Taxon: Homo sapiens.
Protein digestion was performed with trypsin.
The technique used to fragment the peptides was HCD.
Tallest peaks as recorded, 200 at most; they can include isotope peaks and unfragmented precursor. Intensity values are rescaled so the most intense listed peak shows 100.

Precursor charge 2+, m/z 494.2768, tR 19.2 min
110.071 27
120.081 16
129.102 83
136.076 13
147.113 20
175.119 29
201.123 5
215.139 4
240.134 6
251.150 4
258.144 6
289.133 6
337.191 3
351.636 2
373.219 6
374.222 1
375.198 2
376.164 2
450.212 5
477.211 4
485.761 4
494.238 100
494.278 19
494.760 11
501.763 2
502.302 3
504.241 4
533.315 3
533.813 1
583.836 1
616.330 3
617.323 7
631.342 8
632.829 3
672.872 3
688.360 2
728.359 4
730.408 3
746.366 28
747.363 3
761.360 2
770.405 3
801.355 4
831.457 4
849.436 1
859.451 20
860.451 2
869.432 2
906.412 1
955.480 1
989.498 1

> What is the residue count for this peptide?
Length: 8 residues.

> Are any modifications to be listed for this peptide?
No, there is none to report.

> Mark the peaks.
175.12	y1+
375.20	y3+
504.24	y4+
617.32	y5+
746.37	y6+
859.45	y7+
728.36	y6-H2O+
485.76	parent-NH3++
494.28	parent++
747.36	y6+ isotope
860.45	y7+ isotope

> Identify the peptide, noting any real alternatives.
{"KIEIEAER": "confident"}